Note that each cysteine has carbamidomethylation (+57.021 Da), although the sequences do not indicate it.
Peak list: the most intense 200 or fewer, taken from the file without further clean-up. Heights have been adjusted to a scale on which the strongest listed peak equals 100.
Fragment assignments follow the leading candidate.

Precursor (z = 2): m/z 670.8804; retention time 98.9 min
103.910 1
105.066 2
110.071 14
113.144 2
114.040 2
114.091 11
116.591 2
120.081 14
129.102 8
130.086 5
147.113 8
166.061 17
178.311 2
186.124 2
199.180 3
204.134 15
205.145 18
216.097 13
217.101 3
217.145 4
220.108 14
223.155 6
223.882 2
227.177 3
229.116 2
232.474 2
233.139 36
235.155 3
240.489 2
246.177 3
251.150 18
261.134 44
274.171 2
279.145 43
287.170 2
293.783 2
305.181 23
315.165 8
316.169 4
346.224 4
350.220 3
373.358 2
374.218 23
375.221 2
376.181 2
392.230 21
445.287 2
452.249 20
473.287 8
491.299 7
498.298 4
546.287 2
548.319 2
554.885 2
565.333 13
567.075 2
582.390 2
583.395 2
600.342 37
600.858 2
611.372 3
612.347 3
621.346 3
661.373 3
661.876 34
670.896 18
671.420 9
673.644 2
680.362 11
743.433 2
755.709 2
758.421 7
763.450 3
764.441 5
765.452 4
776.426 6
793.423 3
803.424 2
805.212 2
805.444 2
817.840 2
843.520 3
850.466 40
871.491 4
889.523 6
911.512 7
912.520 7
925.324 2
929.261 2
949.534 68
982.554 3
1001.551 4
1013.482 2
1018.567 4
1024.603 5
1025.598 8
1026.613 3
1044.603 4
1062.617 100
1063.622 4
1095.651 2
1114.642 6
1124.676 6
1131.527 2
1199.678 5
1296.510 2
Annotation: 110.071 [H immonium] | 114.091 [a1] | 120.081 [F immonium] | 129.102 [y1-18] | 130.086 [y1-17] | 147.113 [y1] | 186.124 [y2-18] | 204.134 [y2] | 229.116 [internal ID] | 251.150 [a2] | 261.134 [b2-18] | 279.145 [b2] | 287.170 [y3-18] | 305.181 [y3] | 350.220 [internal HLV] | 374.218 [b3-18] | 375.221 [b3-18 iso1] | 392.230 [b3] | 452.249 [y4] | 473.287 [b4-18] | 491.299 [b4] | 548.319 [b5] | 565.333 [y5] | 600.342 [y11^2] | 661.876 [prec-18^2] | 680.362 [y6] | 758.421 [b7-18] | 776.426 [b7] | 850.466 [y8] | 949.534 [y9] | 1018.567 [b9-18] | 1044.603 [y10-18] | 1062.617 [y10] | 1063.622 [y10 iso1] | 1199.678 [y11]
Best hit: [Acetyl]-VHLVGIDIFTGK
How sure: 0.99
Runners-up: none
Modifications: acetylation on the N-terminus
Formula: C63H101N15O17
Precursor mass error: -2.8 ppm
Matched intensity: 66%
Backbone bonds with an ion: 11 of 11

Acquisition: Material from Homo sapiens was analysed. The digesting enzyme was trypsin. MS2 fragmentation method: HCD.